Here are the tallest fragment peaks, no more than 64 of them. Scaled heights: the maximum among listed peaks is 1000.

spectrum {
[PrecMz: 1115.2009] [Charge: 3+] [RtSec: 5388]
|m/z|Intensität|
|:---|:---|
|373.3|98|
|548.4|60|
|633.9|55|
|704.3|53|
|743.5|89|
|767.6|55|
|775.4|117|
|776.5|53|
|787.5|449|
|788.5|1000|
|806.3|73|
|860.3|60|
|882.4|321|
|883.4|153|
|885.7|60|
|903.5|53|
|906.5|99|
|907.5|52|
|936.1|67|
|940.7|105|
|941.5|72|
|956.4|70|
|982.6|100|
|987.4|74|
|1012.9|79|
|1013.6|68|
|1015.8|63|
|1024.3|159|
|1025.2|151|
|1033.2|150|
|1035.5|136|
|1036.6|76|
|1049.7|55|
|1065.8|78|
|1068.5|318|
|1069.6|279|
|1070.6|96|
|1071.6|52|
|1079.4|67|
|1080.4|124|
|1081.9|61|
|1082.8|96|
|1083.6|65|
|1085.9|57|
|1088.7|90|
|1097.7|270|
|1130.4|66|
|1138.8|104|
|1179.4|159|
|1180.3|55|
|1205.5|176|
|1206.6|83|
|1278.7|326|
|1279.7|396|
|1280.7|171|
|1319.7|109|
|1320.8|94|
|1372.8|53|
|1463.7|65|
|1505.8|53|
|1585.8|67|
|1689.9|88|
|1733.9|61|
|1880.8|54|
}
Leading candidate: [+304.2071]-EAQAAMEGLNGQDLM[+15.9949]GQPISVDWC[+57.0215]FVR at M+1, 0.45; or [+304.2071]-EAQAAMEGLN[+0.9840]GQDLM[+15.9949]GQPISVDWC[+57.0215]FVR, 0.35; or [+304.2071]-EAQAAMEGLNGQ[+0.9840]DLM[+15.9949]GQPISVDWC[+57.0215]FVR, 0.05
Species: Homo sapiens
Observed mass: 3342.581 Da (M+1 peak)
Interpreted peaks (first sequence):
1279.7  b22-18^2
1278.7  y10
882.4  y6
1068.5  y8
1205.5  b9
883.4  y6 13C
1033.2  b17^2
1035.5  b7
775.4  b5
1319.7  b10
940.7  b15^2
906.5  b6
1320.8  b10 13C
1206.6  b9 13C
1036.6  b7 13C
1463.7  y12
1372.8  b23-18^2
776.5  b5 13C
907.5  b6 13C

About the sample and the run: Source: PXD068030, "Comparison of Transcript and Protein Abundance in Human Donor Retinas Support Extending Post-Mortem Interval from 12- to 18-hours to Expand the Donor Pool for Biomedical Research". The origin of the sample is Homo sapiens. Recorded for this sample: material: retina (macular punch inferior to fovea); mixed in multiplex: post-mortem interval 12 h and 18 h, 7 donors; fraction: high pH fraction 24% acetonitrile. Proteolysis: trypsin. Mass spectrometer: Orbitrap Eclipse. Fragmentation method: CID. Expect fragment mass errors of up to 0.5 m/z.